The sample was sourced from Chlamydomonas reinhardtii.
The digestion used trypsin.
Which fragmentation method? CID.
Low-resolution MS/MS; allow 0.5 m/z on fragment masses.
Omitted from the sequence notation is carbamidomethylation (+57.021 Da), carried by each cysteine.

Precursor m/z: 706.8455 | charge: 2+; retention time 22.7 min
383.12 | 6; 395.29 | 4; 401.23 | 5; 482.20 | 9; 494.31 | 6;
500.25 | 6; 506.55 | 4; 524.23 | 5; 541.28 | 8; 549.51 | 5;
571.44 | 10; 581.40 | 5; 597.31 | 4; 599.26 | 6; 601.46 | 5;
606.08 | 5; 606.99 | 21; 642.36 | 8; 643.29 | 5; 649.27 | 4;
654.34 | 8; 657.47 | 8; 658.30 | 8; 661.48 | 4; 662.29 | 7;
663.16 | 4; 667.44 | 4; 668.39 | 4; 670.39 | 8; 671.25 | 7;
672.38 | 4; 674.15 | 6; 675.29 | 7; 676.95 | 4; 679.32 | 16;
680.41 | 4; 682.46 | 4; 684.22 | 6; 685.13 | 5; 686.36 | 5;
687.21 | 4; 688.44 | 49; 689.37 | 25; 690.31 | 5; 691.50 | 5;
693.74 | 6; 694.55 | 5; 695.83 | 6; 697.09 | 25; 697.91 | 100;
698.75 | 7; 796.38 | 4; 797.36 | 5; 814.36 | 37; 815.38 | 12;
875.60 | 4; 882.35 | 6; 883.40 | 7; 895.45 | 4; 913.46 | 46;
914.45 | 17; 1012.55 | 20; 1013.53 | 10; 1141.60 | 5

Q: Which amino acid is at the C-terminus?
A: Lysine, written K.

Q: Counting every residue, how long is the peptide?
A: Residue count: 12.

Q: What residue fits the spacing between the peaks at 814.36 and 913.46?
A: The gap equals 99.10 and corresponds to valine (V), which has a residue mass of 99.07.

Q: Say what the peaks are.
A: b4-H2O 383.12; y3-H2O 395.29; b4 401.23; b5-H2O 482.20; b5 500.25; y4-NH3 524.23; y4 541.28; y9++ 571.44; b6 599.26; y10++ 606.99; y11++ 642.36; y5 654.34; prec-H2O++ 697.91; y6-H2O 796.38; y6-NH3 797.36; y6 814.36; y6 13C 815.38; y7-H2O 895.45; y7 913.46; y7 13C 914.45; y8 1012.55; y8 13C 1013.53; y9 1141.60

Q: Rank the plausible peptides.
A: EAAEVVCLQEHK (confidence 0.99)

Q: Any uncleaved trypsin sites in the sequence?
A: Missed cleavages: none.

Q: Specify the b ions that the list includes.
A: b4, b5 and b6.